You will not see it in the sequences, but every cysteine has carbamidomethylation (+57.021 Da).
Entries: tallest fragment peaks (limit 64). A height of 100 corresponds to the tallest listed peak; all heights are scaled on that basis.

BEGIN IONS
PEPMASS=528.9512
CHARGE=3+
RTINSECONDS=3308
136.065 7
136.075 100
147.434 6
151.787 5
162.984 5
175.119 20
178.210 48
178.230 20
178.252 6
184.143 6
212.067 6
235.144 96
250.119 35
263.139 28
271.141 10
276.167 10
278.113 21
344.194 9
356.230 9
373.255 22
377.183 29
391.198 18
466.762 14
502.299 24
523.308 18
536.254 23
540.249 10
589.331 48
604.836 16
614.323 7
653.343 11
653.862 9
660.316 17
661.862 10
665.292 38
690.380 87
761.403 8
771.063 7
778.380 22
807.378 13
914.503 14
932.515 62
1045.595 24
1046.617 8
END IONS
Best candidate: YVNYIK[+114.0429]TSEVVR 0.99
Modified residues: a diglycine remnant of ubiquitin on K6
Molecular formula: C71H113N19O22
Explained intensity: 72%
Cleavages seen: 9 of 11
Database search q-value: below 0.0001
From protein: Endoplasmic reticulum membrane protein complex subunit 7 (EMC7, Q9NPA0)
Observed mass: 1583.832 Da
Residues whose order the peaks leave open: Y1-V2
Ion assignments:
136.075 imm(Y)
235.144 a2
690.380 y6
932.515 y7
589.331 y5
250.119 int. NY-CO
377.183 b3
263.139 b2
1045.595 y8
502.299 y4
373.255 y3
278.113 int. NY
175.119 y1
523.308 y8²⁺
391.198 int. NYI
604.836 y9²⁺
466.762 y7²⁺
914.503 y7-H2O
653.343 y10-NH3²⁺
661.862 y10²⁺
540.249 b4
356.230 y3-NH3
344.194 int. K[+114.0429]T

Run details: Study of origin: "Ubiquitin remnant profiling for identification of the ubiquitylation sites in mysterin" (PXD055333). The biological source of the sample is Homo sapiens. Experimental condition: strain: HEK293T; material: cells; extract: K-ε-GG ubiquitin remnant peptide enrichment. Enzymatic digestion was performed using trypsin. Spectra were recorded on Orbitrap Fusion Lumos using HCD fragmentation.